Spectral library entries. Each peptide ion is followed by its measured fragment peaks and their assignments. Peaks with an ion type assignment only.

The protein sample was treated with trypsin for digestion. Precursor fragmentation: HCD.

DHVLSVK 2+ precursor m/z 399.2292
72.080	83	immonium V
84.080	54	immonium K-NH3
86.096	100	immonium L/I
110.070	25	immonium H
129.102	93	y1-H2O
130.086	63	y1-NH3
147.112	69	y1
225.098	18	a2
253.093	91	b2
341.716	16	y6^2+
352.161	47	b3
446.300	19	y4
534.266	22	b5-H2O
545.363	26	y5
552.281	11	b5
Confidence: 0.99